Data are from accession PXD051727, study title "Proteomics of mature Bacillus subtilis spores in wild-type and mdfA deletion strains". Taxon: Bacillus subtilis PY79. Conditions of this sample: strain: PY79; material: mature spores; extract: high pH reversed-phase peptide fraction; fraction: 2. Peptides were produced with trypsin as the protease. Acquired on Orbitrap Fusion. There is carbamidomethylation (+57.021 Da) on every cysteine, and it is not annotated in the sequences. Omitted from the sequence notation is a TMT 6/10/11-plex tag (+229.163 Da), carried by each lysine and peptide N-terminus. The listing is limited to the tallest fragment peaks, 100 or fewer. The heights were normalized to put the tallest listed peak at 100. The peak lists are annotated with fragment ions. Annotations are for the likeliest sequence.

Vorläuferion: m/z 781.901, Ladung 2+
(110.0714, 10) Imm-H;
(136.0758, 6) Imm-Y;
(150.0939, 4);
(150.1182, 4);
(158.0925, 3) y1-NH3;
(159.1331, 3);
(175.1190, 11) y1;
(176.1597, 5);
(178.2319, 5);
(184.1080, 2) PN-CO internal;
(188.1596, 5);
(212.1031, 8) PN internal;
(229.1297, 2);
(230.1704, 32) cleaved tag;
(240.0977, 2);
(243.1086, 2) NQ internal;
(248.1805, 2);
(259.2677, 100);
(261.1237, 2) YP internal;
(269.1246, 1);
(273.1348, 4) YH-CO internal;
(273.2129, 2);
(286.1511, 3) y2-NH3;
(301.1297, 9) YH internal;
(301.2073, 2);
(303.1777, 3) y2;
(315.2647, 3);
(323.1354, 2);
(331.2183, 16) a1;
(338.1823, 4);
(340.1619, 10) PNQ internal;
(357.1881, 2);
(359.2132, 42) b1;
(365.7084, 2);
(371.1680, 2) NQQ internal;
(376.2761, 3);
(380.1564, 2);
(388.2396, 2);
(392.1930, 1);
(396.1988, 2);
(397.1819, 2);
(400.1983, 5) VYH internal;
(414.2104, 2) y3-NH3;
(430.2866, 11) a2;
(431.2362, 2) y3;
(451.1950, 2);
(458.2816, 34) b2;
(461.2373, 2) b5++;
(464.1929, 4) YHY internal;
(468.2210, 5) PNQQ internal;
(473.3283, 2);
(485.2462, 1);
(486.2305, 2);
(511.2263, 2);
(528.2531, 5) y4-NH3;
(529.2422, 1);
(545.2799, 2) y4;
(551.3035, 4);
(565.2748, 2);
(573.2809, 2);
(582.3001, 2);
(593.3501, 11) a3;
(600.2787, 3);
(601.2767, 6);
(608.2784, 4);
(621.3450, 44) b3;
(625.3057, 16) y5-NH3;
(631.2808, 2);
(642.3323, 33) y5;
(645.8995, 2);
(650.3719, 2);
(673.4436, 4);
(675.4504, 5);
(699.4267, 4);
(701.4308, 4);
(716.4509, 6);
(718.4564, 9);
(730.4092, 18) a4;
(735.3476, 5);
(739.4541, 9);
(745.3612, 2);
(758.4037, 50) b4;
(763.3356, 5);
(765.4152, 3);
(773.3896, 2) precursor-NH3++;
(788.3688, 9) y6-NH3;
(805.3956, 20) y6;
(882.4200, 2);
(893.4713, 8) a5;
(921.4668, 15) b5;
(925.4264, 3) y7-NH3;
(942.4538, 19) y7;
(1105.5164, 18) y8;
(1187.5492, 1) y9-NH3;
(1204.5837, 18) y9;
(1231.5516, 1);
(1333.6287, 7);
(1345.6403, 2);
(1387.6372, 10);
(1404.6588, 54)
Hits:
#1 EVYHYPNQQR | confident
PTMs: only the fixed ones | Monoisotopic mass: 1561.7840 Da | Intensity explained: 61% | Cleavages seen: 9 of 9 | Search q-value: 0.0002 | Residues whose order the peaks leave open: none